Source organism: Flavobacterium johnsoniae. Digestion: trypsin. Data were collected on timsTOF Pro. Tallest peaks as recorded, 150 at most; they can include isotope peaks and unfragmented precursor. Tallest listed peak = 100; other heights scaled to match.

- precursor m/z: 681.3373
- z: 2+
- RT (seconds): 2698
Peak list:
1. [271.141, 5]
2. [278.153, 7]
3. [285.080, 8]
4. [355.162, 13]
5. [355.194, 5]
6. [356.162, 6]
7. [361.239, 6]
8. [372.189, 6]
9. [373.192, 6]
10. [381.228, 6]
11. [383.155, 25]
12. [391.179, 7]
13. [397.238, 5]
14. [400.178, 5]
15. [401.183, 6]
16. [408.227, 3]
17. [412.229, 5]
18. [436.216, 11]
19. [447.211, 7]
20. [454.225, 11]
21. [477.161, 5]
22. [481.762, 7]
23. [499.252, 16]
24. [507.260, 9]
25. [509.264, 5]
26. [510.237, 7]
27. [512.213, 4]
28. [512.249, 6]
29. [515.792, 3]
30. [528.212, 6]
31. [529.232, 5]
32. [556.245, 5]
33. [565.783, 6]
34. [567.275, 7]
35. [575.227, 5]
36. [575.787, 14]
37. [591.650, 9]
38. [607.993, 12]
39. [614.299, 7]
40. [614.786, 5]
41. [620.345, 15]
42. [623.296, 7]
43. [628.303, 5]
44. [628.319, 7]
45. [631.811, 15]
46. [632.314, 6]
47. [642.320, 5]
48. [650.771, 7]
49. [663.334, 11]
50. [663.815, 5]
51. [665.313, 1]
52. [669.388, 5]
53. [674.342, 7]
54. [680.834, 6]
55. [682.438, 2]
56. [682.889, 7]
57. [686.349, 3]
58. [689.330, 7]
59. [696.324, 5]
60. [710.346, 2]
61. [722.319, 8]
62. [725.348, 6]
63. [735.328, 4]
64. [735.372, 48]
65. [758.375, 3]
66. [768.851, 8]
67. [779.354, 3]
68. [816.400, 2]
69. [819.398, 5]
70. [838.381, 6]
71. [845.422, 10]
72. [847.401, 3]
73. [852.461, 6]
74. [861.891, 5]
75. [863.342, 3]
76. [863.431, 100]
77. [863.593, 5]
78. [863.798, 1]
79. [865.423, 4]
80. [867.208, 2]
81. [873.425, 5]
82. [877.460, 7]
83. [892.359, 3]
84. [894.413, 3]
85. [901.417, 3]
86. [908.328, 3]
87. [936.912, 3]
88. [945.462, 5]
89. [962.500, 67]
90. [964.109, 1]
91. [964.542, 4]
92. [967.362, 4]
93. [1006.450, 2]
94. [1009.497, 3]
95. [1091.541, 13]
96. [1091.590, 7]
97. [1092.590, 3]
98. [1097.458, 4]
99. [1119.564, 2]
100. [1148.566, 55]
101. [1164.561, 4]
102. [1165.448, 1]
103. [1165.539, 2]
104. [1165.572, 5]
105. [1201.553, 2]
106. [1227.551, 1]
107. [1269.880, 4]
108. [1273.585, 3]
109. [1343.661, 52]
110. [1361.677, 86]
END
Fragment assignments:
271.14	b3
278.15	y2
383.16	b4-NH3
499.25	b5
507.26	y5
565.78	y11-H2O²⁺
620.35	y6
623.30	y12-NH3²⁺
631.81	y12²⁺
632.31	y12²⁺+i
735.37	y7
845.42	y8-H2O
863.43	y8
962.50	y9
1009.50	b10-H2O
1091.54	y10
1148.57	y11
1361.68	precursor
ID: VNGEVQDLTAGMK
Estimated probability: 99%
PTMs: none | Chemical formula: C56H96N16O21S | Monoisotopic mass: 1360.6657 Da | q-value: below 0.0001 | Species: Flavobacterium johnsoniae | Observed mass: 1360.660 Da